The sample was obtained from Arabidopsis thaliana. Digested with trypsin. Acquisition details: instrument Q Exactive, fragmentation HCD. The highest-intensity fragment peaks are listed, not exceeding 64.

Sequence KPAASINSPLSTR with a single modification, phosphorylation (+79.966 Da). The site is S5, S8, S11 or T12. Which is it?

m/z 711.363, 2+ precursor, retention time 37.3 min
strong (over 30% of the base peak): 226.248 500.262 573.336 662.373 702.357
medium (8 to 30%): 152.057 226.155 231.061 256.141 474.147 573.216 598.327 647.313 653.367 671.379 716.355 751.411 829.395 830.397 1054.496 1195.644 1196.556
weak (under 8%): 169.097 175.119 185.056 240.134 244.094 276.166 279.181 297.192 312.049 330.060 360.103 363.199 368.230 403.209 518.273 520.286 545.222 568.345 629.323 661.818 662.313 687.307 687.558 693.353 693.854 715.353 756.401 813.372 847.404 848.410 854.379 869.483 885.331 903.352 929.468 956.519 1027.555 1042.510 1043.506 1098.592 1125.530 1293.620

Take b6 at 568.345 and y7 at 854.379: this evidence fits S8 and not S5. S8, not S11, is consistent with y3 at 363.199 and y5 at 573.336. Ion(s) y3 at 363.199 and y5 at 573.336: match for S8, no match for T12. The modification sits at S8, so the peptide is KPAASINS[Phospho]PLSTR.

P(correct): 99%
Peaks accounted for:
m/z 169.097: int(PA)
m/z 175.119: y1
m/z 226.155: b2
m/z 240.134: int(PAA)
m/z 276.166: y2
m/z 279.181: b3-H2O
m/z 297.192: b3
m/z 363.199: y3
m/z 368.230: b4
m/z 568.345: b6
m/z 573.336: y5
m/z 598.327: y12-H3PO4++
m/z 647.313: y12++
m/z 662.373: precursor-H3PO4++
m/z 702.357: precursor-H2O++
m/z 751.411: b8-H3PO4
m/z 756.401: y7-H3PO4
m/z 854.379: y7
m/z 869.483: y8-H3PO4
m/z 956.519: y9-H3PO4
m/z 1027.555: y10-H3PO4
m/z 1054.496: y9
m/z 1098.592: y11-H3PO4
m/z 1125.530: y10
m/z 1195.644: y12-H3PO4
m/z 1293.620: y12